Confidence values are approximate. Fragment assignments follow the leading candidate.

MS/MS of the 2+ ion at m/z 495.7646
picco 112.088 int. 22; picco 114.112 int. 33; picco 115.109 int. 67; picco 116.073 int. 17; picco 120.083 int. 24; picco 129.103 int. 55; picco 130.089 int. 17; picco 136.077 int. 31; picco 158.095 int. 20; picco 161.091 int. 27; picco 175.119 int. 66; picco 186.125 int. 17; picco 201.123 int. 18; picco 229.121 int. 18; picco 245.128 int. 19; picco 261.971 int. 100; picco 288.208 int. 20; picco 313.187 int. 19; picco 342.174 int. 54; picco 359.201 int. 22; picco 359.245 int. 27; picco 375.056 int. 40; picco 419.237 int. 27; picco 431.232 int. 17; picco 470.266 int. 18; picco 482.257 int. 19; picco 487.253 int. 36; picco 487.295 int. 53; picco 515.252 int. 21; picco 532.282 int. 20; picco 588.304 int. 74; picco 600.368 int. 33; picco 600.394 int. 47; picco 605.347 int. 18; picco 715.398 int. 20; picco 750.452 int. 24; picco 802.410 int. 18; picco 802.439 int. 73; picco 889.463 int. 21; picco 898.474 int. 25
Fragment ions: 112.088 (imm. R-17); 158.095 (y1-17); 161.091 (a2); 175.119 (y1); 288.208 (y2); 313.187 (int. LQA); 359.245 (y3); 470.266 (y4-17); 487.253 (precursor-17^2+); 487.295 (y4); 600.394 (y5); 715.398 (y6); 802.439 (y7); 889.463 (y8)
Putative peptide: TSSDLQALR (99%)
Elemental formula: C40H71N13O16
Intensity explained: 36%
Bond coverage: 8 of 8
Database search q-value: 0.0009
Species: Mus musculus
Measured neutral mass: 989.515 Da
Residues whose order the peaks leave open: none

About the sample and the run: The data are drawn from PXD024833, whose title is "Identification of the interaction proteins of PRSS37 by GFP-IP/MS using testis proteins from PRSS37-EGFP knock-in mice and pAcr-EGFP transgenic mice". Material from Mus musculus was analysed. Experimental condition: material: testis; genotype: PRSS37-EGFP knock-in heterozygous; extract: anti-GFP immunoprecipitation. Enzyme used for proteolysis: trypsin. Recorded on TripleTOF 5600.